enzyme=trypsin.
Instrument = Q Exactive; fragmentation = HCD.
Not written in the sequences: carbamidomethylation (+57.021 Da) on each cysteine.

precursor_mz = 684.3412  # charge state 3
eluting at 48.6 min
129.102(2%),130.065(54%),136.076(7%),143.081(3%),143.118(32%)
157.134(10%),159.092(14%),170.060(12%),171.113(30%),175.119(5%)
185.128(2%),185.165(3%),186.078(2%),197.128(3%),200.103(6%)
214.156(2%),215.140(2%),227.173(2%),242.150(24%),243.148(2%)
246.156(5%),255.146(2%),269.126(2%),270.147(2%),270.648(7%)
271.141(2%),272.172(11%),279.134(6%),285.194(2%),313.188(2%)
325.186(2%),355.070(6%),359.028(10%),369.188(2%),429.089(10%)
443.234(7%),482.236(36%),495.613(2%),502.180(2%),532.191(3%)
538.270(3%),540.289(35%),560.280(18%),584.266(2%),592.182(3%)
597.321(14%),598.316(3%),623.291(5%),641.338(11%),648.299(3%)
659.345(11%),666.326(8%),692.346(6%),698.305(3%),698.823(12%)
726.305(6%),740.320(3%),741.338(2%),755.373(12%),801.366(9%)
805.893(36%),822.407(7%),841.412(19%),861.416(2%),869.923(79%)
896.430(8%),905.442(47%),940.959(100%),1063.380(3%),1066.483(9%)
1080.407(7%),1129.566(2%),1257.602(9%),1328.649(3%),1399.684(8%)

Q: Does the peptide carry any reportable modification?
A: Nope.

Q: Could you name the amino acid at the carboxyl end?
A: Arginine, i.e. R.

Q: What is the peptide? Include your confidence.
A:
1. AVAAGATITQGLRDEDYGSR, confident

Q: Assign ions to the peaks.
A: 175.12 (y1), 482.24 (y4), 726.31 (y6), 648.30 (y11++), 698.82 (y12++), 755.37 (y13++), 805.89 (y14++), 841.41 (y15++), 869.92 (y16++), 905.44 (y17++), 940.96 (y18++), 171.11 (b2), 242.15 (b3), 313.19 (b4), 861.42 (y16-NH3++), 896.43 (y17-H2O++), 143.12 (a2), 214.16 (a3), 285.19 (a4), 143.08 (int(AA)), 197.13 (int(TI-H2O)), 200.10 (int(AAG)), 215.14 (int(TI)), 271.14 (int(AAGA)), 136.08 (imm(Y))

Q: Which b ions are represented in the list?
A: b2, b3 and b4.

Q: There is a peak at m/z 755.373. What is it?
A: You are looking at y13++ at m/z 755.373, which corresponds to the last 13 residues (ITQGLRDEDYGSR), charge 2+.